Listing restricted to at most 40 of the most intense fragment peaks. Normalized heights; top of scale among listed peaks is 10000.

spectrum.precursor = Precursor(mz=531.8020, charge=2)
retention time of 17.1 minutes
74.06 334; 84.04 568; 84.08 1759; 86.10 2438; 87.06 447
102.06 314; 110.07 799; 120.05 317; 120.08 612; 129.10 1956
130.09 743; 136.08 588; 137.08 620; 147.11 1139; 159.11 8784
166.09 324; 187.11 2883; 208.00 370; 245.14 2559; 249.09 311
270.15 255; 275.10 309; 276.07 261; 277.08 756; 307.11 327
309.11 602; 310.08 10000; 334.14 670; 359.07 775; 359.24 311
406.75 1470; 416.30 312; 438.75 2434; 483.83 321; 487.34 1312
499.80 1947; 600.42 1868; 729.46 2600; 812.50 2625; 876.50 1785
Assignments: 147.11 (y1) | 416.30 (y3) | 487.34 (y4) | 600.42 (y5) | 729.46 (y6) | 876.50 (y7) | 438.75 (y7++) | 187.11 (b2) | 334.14 (b3) | 129.10 (y1-H2O) | 130.09 (y1-NH3) | 812.50 (y7-CH4SO) | 406.75 (y7-CH4SO++) | 270.15 (b3-CH4SO) | 159.11 (a2) | 499.80 (precursor-CH4SO++) | 249.09 (internal-M(+15.99)E-CO) | 277.08 (internal-M(+15.99)E) | 84.04 (immonium E-H2O) | 84.08 (immonium K-NH3) | 86.10 (immonium L/I) | 102.06 (immonium E)
Proposed peptide: SVM(+15.99)ELARLK (firm)
PTMs: oxidation on M3 | Calculated monoisotopic mass: 1061.5903 Da | Precursor mass error: -0.8 ppm | Intensity explained: 66% | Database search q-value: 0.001 | Protein: Protein CNPPD1 (CNPPD1, Q9BV87) | Position in protein: 396-404 | Species: Homo sapiens | Measured neutral mass: 1061.589 Da | Order not shown by the fragments: S1-V2, R7-L8

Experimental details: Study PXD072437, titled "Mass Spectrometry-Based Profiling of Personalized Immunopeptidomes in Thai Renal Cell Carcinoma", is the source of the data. Sample species: Homo sapiens. The analysis was done without digesting the sample with a protease. The measurements were made on Q Exactive HF.